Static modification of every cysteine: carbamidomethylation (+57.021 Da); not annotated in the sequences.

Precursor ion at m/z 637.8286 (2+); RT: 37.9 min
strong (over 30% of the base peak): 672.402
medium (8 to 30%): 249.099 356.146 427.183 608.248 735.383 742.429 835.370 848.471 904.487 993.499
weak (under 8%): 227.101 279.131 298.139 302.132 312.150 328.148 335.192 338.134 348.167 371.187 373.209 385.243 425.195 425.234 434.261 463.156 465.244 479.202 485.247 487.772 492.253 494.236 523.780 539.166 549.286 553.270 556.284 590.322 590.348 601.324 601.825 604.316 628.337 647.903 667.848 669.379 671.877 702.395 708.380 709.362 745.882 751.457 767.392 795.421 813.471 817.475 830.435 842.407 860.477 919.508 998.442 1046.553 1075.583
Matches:
#1 (+26)-EAEAISVDVTSK [0.90]
Precursor mass error: +1.9 ppm
Share of listed intensity explained: 19%
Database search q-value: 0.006
Observed mass: 1273.643 Da
Residues the ladder does not order: E1-A2, S6-V7, T10-K12
Ion assignments: 335.19 (y3), 434.26 (y4), 549.29 (y5), 735.38 (y7), 848.47 (y8), 919.51 (y9), 227.10 (b2), 356.15 (b3), 427.18 (b4), 338.13 (b3-H2O), 328.15 (a3)

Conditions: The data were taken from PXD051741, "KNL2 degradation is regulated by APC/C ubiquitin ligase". The sample was obtained from Arabidopsis thaliana. Recorded for this sample: extract: IgG bead affinity purification, in-gel tryptic digest. Proteins were proteolysed with trypsin. Run on maXis.